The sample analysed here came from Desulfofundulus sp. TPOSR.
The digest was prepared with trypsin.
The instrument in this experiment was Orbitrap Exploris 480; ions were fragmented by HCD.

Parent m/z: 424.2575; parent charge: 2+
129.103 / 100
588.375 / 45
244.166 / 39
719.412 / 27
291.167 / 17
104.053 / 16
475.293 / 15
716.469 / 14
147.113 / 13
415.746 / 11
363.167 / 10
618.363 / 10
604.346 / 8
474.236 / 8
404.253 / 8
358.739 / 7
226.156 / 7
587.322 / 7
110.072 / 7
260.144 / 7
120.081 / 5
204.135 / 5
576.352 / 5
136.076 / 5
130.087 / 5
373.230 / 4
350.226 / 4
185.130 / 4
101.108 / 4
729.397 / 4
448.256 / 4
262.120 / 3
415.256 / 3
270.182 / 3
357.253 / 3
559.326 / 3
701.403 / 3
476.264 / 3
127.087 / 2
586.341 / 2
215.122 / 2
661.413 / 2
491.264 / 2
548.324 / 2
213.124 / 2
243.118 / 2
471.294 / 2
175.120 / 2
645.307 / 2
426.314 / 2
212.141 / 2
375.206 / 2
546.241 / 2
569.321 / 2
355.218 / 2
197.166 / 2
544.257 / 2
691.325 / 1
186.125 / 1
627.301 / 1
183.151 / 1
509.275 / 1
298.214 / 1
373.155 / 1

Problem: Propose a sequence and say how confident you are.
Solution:
1. MKLAISGK (99%)

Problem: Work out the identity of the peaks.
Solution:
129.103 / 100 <y1-H2O>
588.375 / 45 <y6>
244.166 / 39 <?>
719.412 / 27 <?>
291.167 / 17 <y3>
104.053 / 16 <imm M>
475.293 / 15 <y5>
716.469 / 14 <y7>
147.113 / 13 <y1>
415.746 / 11 <prec-NH3²⁺>
363.167 / 10 <?>
618.363 / 10 <?>
604.346 / 8 <?>
474.236 / 8 <?>
404.253 / 8 <y4>
358.739 / 7 <y7²⁺>
226.156 / 7 <?>
587.322 / 7 <?>
110.072 / 7 <?>
260.144 / 7 <b2>
120.081 / 5 <?>
204.135 / 5 <y2>
576.352 / 5 <?>
136.076 / 5 <?>
130.087 / 5 <y1-NH3>
373.230 / 4 <b3>
350.226 / 4 <y7-NH3²⁺>
185.130 / 4 <?>
101.108 / 4 <imm K>
729.397 / 4 <?>
448.256 / 4 <?>
262.120 / 3 <?>
415.256 / 3 <prec-H2O²⁺>
270.182 / 3 <?>
357.253 / 3 <?>
559.326 / 3 <?>
701.403 / 3 <b7>
476.264 / 3 <?>
127.087 / 2 <?>
586.341 / 2 <?>
215.122 / 2 <?>
661.413 / 2 <?>
491.264 / 2 <?>
548.324 / 2 <?>
213.124 / 2 <?>
243.118 / 2 <b2-NH3>
471.294 / 2 <?>
175.120 / 2 <?>
645.307 / 2 <?>
426.314 / 2 <?>
212.141 / 2 <?>
375.206 / 2 <?>
546.241 / 2 <?>
569.321 / 2 <?>
355.218 / 2 <b3-H2O>
197.166 / 2 <?>
544.257 / 2 <?>
691.325 / 1 <?>
186.125 / 1 <y2-H2O>
627.301 / 1 <?>
183.151 / 1 <?>
509.275 / 1 <?>
298.214 / 1 <int. LAI>
373.155 / 1 <?>

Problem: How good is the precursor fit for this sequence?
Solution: The calculated m/z is 424.2571, so the error is +0.9 ppm.

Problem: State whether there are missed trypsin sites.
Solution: Missed after K2; count 1.

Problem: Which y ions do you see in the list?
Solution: y1, y2, y3, y4, y5, y6 and y7.